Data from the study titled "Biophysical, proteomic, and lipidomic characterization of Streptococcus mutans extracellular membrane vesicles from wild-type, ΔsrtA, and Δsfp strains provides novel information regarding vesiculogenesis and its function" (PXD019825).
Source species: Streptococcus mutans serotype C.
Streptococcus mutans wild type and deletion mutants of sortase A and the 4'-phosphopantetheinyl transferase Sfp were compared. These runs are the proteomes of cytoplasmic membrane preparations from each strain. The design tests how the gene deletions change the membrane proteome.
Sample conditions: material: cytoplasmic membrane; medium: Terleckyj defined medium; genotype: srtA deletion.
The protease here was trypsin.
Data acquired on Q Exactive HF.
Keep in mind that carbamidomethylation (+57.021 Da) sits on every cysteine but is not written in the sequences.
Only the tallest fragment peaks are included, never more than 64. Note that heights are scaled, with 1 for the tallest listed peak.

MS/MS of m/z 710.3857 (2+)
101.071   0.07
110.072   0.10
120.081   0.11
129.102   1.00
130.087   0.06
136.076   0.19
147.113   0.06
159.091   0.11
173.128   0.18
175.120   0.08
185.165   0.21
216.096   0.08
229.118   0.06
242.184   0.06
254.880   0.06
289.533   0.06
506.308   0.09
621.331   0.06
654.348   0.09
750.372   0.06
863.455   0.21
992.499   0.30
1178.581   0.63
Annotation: y_1 +R at 175.120 | y_4 +LAF at 506.308 | y_5 +D at 621.331 | y_6 +E at 750.372 | y_7 +L at 863.455 | y_8 +E at 992.499 | y_9 +W at 1178.581 | b_2 +IK at 242.184 | int(DL) at 229.118 | immonium F at 120.081 | immonium W at 159.091
Interpretation: IKWELEDLAFR, confident, 99%
PTMs: none
Elemental formula: C67H102N16O18
Calculated mass: 1418.7558 Da
Precursor error: +0.7 ppm
Backbone bonds with an ion: 7 of 10
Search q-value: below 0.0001
From protein: GTP diphosphokinase (IGS65_007020, A0AAX1K114)
Residues: 183-193